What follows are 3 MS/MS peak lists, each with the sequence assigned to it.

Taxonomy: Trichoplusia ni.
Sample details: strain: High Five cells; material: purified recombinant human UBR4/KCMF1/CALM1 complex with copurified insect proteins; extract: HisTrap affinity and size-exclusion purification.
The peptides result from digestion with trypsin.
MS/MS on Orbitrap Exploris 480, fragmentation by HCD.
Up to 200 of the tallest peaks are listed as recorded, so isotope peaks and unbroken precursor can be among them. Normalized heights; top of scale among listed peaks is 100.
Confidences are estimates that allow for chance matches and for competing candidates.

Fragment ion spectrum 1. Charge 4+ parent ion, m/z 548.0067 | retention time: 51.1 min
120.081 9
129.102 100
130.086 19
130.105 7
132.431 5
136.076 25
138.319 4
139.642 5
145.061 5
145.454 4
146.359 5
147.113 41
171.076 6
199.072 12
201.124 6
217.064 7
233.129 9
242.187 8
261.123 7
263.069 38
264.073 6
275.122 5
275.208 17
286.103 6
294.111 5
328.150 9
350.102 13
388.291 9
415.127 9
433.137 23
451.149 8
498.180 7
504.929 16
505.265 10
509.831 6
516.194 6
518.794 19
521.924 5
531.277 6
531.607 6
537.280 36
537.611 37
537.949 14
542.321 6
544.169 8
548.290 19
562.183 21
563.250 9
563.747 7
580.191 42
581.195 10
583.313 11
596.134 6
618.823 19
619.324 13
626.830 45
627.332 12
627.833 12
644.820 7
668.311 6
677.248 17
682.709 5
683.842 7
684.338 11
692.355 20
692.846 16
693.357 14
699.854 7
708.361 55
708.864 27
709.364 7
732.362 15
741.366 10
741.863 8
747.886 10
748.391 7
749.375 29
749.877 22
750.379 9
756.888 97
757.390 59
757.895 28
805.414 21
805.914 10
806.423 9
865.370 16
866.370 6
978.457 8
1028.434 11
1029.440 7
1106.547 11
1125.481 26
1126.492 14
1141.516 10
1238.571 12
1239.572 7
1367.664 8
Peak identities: 120.081 -> immonium F; 129.102 -> y1-H2O; 130.086 -> y1-NH3; 130.105 -> y1-H2O M+1; 136.076 -> immonium Y; 147.113 -> y1; 199.072 -> b2-CH4SO; 233.129 -> internal-PY-CO; 242.187 -> internal-IK; 261.123 -> internal-PY; 263.069 -> b2; 264.073 -> b2 M+1; 275.208 -> y2; 286.103 -> b3-CH4SO; 328.150 -> internal-TEP; 350.102 -> b3; 388.291 -> y3; 433.137 -> b4-H2O; 451.149 -> b4; 504.929 -> y12^3; 505.265 -> y12^3 M+1; 516.194 -> b5-CH4SO; 518.794 -> y8^2; 537.280 -> y13^3; 537.611 -> y13^3 M+1; 537.949 -> y13^3 M+2; 562.183 -> b5-H2O; 580.191 -> b5; 581.195 -> b5 M+1; 583.313 -> y9^2; 626.830 -> y10^2; 627.332 -> y10^2 M+1; 627.833 -> y10^2 M+2; 677.248 -> b6; 699.854 -> y11-NH3^2; 708.361 -> y11^2; 708.864 -> y11^2 M+1; 709.364 -> y11^2 M+2; 747.886 -> y12-H2O^2; 748.391 -> y12-H2O^2 M+1; 756.888 -> y12^2; 757.390 -> y12^2 M+1; 757.895 -> y12^2 M+2; 805.414 -> y13^2; 805.914 -> y13^2 M+1
Proposed sequence: M(+15.99)DSTEPPYSESRFEEIKK [99%]
Mods: oxidation on M1; Theoretical neutral mass: 2187.9994 Da

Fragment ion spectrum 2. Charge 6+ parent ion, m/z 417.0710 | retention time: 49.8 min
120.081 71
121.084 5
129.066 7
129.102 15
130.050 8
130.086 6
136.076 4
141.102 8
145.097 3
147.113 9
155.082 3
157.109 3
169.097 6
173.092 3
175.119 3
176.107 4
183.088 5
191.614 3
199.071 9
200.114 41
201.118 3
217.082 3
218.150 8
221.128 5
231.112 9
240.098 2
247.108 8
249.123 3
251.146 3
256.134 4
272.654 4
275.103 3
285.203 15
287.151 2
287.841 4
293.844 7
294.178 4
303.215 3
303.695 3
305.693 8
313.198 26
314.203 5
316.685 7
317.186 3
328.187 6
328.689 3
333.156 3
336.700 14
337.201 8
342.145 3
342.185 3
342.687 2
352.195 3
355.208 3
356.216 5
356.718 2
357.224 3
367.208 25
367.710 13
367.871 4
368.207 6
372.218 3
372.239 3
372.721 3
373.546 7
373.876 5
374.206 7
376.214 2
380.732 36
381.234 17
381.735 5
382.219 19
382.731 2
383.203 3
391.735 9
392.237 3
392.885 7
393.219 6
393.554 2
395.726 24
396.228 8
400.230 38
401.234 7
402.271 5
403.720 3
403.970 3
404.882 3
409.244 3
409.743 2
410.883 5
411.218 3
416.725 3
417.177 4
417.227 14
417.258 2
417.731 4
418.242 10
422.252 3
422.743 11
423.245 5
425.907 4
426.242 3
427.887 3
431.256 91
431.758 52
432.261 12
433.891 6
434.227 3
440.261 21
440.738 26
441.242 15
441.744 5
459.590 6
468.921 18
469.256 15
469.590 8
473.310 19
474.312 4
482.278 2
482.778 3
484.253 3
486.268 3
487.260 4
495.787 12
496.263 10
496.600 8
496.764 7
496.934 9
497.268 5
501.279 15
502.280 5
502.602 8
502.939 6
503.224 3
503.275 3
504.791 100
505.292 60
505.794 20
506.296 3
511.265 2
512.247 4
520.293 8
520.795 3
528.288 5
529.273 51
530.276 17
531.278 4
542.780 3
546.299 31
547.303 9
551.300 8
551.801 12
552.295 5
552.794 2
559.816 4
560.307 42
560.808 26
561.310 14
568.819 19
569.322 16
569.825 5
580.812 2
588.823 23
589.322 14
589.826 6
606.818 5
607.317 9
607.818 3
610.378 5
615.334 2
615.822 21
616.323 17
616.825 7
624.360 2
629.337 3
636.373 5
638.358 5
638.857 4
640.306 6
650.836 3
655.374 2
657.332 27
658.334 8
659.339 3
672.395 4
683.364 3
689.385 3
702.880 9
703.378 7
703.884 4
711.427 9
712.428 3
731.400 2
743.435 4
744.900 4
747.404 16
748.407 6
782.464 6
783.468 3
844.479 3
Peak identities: 120.081 -> immonium F; 121.084 -> immonium F M+1; 129.102 -> y1-H2O; 130.086 -> y1-NH3; 147.113 -> y1; 293.844 -> y8^3; 294.178 -> y8^3 M+1; 305.693 -> y5^2; 342.185 -> b5^2; 342.687 -> b5^2 M+1; 352.195 -> internal-THI; 356.216 -> y6^2; 356.718 -> y6^2 M+1; 357.224 -> internal-LSR; 382.731 -> y7-H2O^2; 391.735 -> y7^2; 392.237 -> y7^2 M+1; 392.885 -> b9^3; 393.219 -> b9^3 M+1; 393.554 -> b9^3 M+2; 425.907 -> b10^3; 426.242 -> b10^3 M+1; 431.256 -> y8-H2O^2; 431.758 -> y8-H2O^2 M+1; 432.261 -> y8-H2O^2 M+2; 440.261 -> y8^2; 468.921 -> b11^3; 469.256 -> b11^3 M+1; 469.590 -> b11^3 M+2; 502.602 -> b12^3; 502.939 -> b12^3 M+1; 503.275 -> b12^3 M+2; 520.293 -> b8^2; 520.795 -> b8^2 M+1; 546.299 -> internal-RELF; 547.303 -> internal-RELF M+1; 588.823 -> b9^2; 589.322 -> b9^2 M+1; 589.826 -> b9^2 M+2; 610.378 -> y5; 638.358 -> b10^2; 638.857 -> b10^2 M+1; 683.364 -> b5; 702.880 -> b11^2; 703.378 -> b11^2 M+1; 703.884 -> b11^2 M+2; 711.427 -> y6; 712.428 -> y6 M+1; 782.464 -> y7; 783.468 -> y7 M+1
Proposed sequence: HRELFLSRHVETLPATHIRGK [99%]
Mods: none; Theoretical neutral mass: 2496.3826 Da; Species: Trichoplusia ni

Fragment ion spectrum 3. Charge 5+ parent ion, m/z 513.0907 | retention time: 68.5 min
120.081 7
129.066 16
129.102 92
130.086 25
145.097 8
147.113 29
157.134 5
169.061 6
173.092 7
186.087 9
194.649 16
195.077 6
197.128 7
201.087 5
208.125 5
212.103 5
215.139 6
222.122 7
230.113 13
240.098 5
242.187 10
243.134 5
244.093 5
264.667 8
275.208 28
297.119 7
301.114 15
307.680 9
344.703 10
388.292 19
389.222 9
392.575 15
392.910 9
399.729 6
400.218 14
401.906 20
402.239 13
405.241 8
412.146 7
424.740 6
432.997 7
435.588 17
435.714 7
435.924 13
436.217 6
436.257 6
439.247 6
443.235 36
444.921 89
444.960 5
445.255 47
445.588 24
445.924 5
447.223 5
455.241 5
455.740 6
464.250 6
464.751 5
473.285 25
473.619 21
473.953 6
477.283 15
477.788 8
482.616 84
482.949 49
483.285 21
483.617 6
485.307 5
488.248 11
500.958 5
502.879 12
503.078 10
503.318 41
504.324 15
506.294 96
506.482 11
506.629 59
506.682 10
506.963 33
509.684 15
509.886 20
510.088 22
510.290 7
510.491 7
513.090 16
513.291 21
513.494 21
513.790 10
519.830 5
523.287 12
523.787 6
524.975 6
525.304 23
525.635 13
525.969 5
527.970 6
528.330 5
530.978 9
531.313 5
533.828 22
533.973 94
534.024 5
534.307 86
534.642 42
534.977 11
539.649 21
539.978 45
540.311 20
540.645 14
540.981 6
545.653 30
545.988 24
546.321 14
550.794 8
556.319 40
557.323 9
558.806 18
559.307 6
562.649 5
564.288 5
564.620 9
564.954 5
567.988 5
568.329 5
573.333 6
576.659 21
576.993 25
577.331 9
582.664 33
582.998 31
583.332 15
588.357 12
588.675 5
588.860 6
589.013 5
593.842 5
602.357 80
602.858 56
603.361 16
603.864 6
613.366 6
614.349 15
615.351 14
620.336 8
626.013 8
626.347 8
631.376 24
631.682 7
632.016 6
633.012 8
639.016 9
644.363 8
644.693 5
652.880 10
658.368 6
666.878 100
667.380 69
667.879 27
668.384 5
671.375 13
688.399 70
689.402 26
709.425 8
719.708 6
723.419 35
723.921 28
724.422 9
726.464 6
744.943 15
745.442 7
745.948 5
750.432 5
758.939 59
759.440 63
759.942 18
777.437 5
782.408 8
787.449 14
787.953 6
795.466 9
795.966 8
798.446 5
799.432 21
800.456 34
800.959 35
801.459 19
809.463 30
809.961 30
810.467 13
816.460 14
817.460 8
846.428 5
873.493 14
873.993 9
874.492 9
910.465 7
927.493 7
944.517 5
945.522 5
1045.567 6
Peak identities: 129.102 -> y1-H2O; 130.086 -> y1-NH3; 145.097 -> internal-AT-CO; 147.113 -> y1; 173.092 -> internal-AT; 186.087 -> internal-GQ; 194.649 -> y3^2; 212.103 -> internal-TQ-H2O; 215.139 -> internal-EL-CO; 222.122 -> b4^2; 230.113 -> internal-TQ; 242.187 -> internal-LK; 243.134 -> internal-EL; 244.093 -> internal-QD; 275.208 -> y2; 301.114 -> internal-GQD; 307.680 -> y5-NH3^2; 344.703 -> y6^2; 388.292 -> y3; 399.729 -> y7-H2O^2; 400.218 -> y7-NH3^2; 401.906 -> b10^3; 402.239 -> b10^3 M+1; 443.235 -> b4; 444.921 -> b11^3; 445.255 -> b11^3 M+1; 445.588 -> b11^3 M+2; 445.924 -> b11^3 M+3; 464.250 -> y8-NH3^2; 464.751 -> y8-NH3^2 M+1; 477.283 -> b8^2; 477.788 -> b8^2 M+1; 482.616 -> b12^3; 482.949 -> b12^3 M+1; 483.285 -> b12^3 M+2; 483.617 -> b12^3 M+3; 485.307 -> y4-H2O; 503.318 -> y4; 504.324 -> y4 M+1; 506.294 -> b13^3; 506.629 -> b13^3 M+1; 506.963 -> b13^3 M+2; 509.684 -> precursor-NH3^5; 509.886 -> precursor-NH3^5 M+1; 510.088 -> precursor-NH3^5 M+2; 510.290 -> precursor-NH3^5 M+3; 513.090 -> precursor^5; 513.291 -> precursor^5 M+1; 513.494 -> precursor^5 M+2; 523.287 -> y9^2; 523.787 -> y9^2 M+1; 533.828 -> b9^2; 539.978 -> b14^3; 540.311 -> b14^3 M+1; 540.645 -> b14^3 M+2; 540.981 -> b14^3 M+3; 556.319 -> b5; 557.323 -> b5 M+1; 558.806 -> y10^2; 559.307 -> y10^2 M+1; 582.664 -> b15^3; 582.998 -> b15^3 M+1; 583.332 -> b15^3 M+2; 593.842 -> b10-NH3^2; 602.357 -> b10^2; 602.858 -> b10^2 M+1; 603.361 -> b10^2 M+2; 603.864 -> b10^2 M+3; 613.366 -> y5-H2O; 614.349 -> y5-NH3; 631.376 -> y5; 631.682 -> y16^3; 632.016 -> y16^3 M+1; 644.363 -> b17^3; 644.693 -> b17^3 M+1; 658.368 -> b11-NH3^2; 666.878 -> b11^2; 667.380 -> b11^2 M+1; 667.879 -> b11^2 M+2; 668.384 -> b11^2 M+3; 671.375 -> y6-NH3; 688.399 -> y6; 689.402 -> y6 M+1; 723.419 -> b12^2; 723.921 -> b12^2 M+1; 724.422 -> b12^2 M+2; 750.432 -> b13-NH3^2; 758.939 -> b13^2; 759.440 -> b13^2 M+1; 759.942 -> b13^2 M+2; 798.446 -> y7-H2O; 799.432 -> y7-NH3; 800.456 -> b14-H2O^2; 800.959 -> b14-H2O^2 M+1; 801.459 -> b14-H2O^2 M+2; 809.463 -> b14^2; 809.961 -> b14^2 M+1; 810.467 -> b14^2 M+2; 816.460 -> y7; 817.460 -> y7 M+1; 873.493 -> b15^2; 873.993 -> b15^2 M+1; 874.492 -> b15^2 M+2; 927.493 -> y8-NH3; 944.517 -> y8; 945.522 -> y8 M+1; 1045.567 -> y9
Proposed sequence: TRGQLIQRLHELATQQGQDLKK [99%]
Mods: none; Theoretical neutral mass: 2560.4198 Da; Species: Trichoplusia ni